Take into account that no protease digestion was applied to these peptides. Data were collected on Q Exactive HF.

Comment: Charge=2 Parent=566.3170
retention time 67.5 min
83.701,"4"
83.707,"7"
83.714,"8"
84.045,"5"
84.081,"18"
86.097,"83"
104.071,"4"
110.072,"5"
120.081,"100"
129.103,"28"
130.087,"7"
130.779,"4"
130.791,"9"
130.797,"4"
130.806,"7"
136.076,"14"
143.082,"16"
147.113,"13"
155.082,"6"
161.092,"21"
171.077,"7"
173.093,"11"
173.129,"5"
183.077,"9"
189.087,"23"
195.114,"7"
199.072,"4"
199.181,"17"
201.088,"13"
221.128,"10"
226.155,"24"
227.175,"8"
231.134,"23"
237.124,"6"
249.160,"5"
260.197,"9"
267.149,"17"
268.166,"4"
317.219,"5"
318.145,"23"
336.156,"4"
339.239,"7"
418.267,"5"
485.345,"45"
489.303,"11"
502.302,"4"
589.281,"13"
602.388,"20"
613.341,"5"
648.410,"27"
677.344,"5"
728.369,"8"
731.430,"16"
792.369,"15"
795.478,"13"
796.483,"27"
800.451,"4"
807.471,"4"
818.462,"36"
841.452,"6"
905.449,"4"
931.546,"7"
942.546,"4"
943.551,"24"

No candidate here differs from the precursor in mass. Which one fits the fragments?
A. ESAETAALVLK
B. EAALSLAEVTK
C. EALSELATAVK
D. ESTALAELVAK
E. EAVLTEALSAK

Candidate C. How many b and y ions does each candidate match? 2 for A, 3 for B, 9 for C, 2 for D and 5 for E.

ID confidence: 0.99
Fragment matches:
mz,ion
86.097,imm(L/I)
818.462,y8
129.103,y1-H2O
602.388,y6
84.081,imm(K-NH3)
731.430,y7
147.113,y1
201.088,b2
489.303,y5
173.093,a2
183.077,b2-H2O
130.087,y1-NH3
931.546,y9
84.045,imm(E-H2O)
418.267,y4
317.219,y3
800.451,y8-H2O